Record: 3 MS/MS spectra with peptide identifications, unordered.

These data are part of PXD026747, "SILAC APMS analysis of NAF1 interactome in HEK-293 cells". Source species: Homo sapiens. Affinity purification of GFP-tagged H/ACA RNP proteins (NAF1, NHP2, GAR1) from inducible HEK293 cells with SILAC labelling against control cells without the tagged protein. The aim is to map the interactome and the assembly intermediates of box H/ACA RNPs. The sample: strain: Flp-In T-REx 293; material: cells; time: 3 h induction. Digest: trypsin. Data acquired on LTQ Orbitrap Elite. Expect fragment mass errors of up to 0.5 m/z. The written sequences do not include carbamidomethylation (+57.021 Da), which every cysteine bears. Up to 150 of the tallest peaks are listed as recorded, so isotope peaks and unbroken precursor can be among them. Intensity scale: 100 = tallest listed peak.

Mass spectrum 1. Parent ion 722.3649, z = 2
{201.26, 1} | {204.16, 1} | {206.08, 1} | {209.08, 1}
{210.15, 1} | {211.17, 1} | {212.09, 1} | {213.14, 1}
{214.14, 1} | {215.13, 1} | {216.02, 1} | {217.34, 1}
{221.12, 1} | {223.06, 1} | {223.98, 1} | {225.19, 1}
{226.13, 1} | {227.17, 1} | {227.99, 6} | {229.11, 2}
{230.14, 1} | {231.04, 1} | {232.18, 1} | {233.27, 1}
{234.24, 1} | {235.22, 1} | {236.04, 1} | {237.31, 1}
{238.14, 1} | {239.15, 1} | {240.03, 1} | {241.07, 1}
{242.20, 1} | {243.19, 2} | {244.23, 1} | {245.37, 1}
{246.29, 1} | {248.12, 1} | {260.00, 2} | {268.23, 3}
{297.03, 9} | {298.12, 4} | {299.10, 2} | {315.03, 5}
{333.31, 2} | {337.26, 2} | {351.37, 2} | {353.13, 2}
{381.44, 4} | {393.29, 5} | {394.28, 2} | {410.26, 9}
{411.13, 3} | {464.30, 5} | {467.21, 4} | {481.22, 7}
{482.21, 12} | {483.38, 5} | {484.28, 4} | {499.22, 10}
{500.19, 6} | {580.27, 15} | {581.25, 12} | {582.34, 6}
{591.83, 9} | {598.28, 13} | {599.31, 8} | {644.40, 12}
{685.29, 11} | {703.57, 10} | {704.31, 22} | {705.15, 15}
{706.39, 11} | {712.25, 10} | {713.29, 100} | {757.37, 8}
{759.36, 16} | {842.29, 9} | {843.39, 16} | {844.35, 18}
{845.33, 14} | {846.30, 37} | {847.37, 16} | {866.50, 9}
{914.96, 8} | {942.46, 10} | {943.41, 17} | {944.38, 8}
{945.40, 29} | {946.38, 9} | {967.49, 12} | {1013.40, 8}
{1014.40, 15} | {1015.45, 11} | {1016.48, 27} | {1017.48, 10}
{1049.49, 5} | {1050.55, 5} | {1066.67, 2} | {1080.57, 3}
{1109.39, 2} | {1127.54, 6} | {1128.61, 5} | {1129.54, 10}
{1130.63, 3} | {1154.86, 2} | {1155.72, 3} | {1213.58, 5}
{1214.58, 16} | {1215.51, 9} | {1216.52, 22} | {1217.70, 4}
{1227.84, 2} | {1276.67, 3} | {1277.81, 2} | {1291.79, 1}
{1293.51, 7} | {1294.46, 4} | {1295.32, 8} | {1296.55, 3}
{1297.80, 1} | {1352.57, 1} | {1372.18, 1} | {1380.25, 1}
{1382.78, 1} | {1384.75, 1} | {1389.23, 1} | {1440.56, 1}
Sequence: NLSLAVSDCFWK(+4) [99%]
Mass error: -0.9 ppm
Explained intensity: 55%
Backbone bonds with an ion: 10 of 11
Source protein: Dynamin-like GTPase OPA1, mitochondrial (OPA1, O60313)
Peak annotations:
227.99: b2
297.03: b3-18
315.03: b3
337.26: y2
410.26: b4-18
467.21: y3-17
481.22: b5-18
482.21: b5-17
483.38: b5-17 13C
484.28: y3
499.22: b5
580.27: b6-18
598.28: b6
644.40: y4
685.29: b7
713.29: parent-18(2+)
759.36: y5
846.30: y6
847.37: y6 13C
942.46: b9-18
943.41: b9-17
944.38: b9-17 13C
945.40: y7
946.38: y7 13C
1016.48: y8
1017.48: y8 13C
1129.54: y9
1130.63: y9 13C
1216.52: y10
1217.70: y10 13C
1293.51: b11
1294.46: b11 13C

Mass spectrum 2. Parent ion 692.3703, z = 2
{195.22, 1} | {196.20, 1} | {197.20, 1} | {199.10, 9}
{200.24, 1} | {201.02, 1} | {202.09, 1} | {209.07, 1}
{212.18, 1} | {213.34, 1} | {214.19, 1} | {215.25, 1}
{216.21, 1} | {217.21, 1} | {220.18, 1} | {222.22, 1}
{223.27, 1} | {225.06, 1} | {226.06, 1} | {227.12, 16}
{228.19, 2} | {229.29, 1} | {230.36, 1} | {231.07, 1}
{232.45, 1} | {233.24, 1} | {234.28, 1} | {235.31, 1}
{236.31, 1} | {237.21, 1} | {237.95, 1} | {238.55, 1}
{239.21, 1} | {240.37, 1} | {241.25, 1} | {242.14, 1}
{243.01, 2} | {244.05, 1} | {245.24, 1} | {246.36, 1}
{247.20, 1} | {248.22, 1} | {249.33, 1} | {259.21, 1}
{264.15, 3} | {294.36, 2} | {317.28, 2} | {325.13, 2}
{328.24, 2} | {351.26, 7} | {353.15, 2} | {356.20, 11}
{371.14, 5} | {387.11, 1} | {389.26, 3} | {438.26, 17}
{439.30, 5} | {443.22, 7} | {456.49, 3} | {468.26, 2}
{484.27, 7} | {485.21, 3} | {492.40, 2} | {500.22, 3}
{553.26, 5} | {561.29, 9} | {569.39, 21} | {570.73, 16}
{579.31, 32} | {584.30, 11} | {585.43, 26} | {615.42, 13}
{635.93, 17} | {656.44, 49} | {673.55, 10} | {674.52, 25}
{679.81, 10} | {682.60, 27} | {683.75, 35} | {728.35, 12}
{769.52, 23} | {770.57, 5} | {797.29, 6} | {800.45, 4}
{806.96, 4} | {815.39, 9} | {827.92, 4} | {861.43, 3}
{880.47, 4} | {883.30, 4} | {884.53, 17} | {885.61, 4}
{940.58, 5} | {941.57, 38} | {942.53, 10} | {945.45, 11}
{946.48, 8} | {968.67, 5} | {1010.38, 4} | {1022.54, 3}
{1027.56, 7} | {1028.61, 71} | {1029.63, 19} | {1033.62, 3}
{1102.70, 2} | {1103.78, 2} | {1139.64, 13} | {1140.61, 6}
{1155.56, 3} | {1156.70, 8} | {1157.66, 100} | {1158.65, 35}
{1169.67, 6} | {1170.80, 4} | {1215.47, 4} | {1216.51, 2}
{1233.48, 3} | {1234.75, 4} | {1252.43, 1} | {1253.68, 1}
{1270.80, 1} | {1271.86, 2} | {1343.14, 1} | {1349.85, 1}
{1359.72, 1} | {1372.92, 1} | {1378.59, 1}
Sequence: LLESGDLSMSSIK(+4) [99%]
Mass error: -0.3 ppm
Explained intensity: 67%
Backbone bonds with an ion: 11 of 12
Source protein: AP-3 complex subunit delta-1 (AP3D1, O14617)
Peak annotations:
199.10: a2
227.12: b2
264.15: y2
328.24: a3
351.26: y3
356.20: b3
438.26: y4
439.30: y4 13C
443.22: b4
500.22: b5
569.39: y5
579.31: y11(2+)
615.42: b6
635.93: y12(2+)
656.44: y6
683.75: parent-18(2+)
728.35: b7
769.52: y7
770.57: y7 13C
815.39: b8
884.53: y8
885.61: y8 13C
941.57: y9
942.53: y9 13C
946.48: b9
1028.61: y10
1029.63: y10 13C
1033.62: b10
1139.64: y11-18
1157.66: y11
1158.65: y11 13C

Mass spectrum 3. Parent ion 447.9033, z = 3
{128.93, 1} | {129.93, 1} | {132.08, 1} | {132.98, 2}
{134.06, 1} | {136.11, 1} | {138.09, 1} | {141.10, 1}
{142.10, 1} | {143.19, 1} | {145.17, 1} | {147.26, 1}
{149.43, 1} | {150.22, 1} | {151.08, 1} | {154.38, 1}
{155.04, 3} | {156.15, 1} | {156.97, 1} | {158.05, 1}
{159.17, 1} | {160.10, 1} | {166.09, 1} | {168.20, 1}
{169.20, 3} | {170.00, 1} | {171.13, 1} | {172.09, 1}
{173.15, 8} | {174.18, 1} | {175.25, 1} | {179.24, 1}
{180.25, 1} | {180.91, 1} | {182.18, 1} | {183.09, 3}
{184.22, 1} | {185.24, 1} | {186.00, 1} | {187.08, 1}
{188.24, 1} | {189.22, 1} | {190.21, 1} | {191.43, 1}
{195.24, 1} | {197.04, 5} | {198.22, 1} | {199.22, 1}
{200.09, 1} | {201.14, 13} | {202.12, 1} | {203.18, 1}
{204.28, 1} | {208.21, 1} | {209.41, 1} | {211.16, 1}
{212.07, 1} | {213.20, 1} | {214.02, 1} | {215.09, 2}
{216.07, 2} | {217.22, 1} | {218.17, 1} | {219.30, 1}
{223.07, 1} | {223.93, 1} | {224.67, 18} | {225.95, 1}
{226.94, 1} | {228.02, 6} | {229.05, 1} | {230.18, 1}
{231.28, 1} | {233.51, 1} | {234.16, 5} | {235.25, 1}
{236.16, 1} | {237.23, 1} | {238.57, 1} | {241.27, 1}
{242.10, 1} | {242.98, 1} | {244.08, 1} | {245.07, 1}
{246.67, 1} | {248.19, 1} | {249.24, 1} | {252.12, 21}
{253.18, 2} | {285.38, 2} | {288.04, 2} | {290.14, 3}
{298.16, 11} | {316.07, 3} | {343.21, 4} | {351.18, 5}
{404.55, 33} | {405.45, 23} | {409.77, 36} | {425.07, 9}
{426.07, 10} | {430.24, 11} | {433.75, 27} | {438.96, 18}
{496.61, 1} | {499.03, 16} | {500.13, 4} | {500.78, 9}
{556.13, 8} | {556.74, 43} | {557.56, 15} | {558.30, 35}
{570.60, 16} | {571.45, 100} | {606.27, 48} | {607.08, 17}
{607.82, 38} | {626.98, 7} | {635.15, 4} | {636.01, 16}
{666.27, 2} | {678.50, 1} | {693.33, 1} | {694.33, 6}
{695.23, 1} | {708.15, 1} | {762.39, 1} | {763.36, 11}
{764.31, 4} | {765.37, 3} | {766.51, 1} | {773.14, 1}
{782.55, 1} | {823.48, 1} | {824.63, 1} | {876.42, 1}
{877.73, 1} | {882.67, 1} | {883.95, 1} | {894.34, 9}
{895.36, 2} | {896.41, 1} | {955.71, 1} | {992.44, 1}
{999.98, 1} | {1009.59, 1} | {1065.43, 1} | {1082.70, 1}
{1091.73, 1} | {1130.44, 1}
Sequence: AEDK(+4)EWMPVTK(+4) [99%]
Mass error: -0.4 ppm
Explained intensity: 32%
Backbone bonds with an ion: 6 of 10
Source protein: Small ribosomal subunit protein uS5 (RPS2, P15880)
Peak annotations:
173.15: a2
183.09: b2-18
201.14: b2
224.67: b4(2+) or y4(2+)
234.16: y2-18
252.12: y2
290.14: y5(2+)
316.07: b3
351.18: y3
430.24: y4-18 or b4-18
571.45: y9(2+)
626.98: y10-18(2+)
636.01: y10(2+)
763.36: b6
764.31: b6 13C
894.34: b7 or y7